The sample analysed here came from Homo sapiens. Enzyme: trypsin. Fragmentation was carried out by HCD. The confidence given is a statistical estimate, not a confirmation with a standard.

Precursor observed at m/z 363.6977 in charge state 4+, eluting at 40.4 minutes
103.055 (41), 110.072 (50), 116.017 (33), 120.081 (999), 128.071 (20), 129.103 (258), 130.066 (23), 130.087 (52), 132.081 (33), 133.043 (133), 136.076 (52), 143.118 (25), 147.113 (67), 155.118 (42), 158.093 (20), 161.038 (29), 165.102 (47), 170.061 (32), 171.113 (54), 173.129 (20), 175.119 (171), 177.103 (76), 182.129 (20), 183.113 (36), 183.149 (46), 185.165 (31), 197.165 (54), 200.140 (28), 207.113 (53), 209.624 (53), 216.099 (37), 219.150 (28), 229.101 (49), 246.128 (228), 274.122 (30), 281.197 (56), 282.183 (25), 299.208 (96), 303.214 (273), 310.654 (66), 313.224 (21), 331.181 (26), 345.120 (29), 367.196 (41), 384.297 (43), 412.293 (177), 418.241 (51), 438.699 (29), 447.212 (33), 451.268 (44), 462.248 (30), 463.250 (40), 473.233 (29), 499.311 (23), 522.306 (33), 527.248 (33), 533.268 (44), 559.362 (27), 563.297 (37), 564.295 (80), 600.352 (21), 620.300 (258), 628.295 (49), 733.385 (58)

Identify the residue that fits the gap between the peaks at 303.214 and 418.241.
Gap 115.027: aspartate (D), residue mass 115.027.

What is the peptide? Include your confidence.
KAVLFC[+57.0215]LSDDKR
Assignment confidence: almost certain, 99%

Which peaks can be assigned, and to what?
120.081 is immonium F, 133.043 is immonium C(cam), 143.118 is int(AV-CO), 158.093 is y1-NH3, 171.113 is int(AV), 175.119 is y1, 182.129 is b2-H2O, 183.113 is b2-NH3, 200.140 is b2, 209.624 is y3^2, 246.128 is int(C[+57.0215]L-CO), 274.122 is int(C[+57.0215]L), 281.197 is b3-H2O, 282.183 is b3-NH3, 299.208 is b3, 303.214 is y2, 310.654 is y5^2, 367.196 is y6^2, 384.297 is a4, 412.293 is b4, 418.241 is y3, 438.699 is y7-NH3^2, 447.212 is y7^2, 533.268 is y4, 559.362 is b5, 620.300 is y5, 733.385 is y6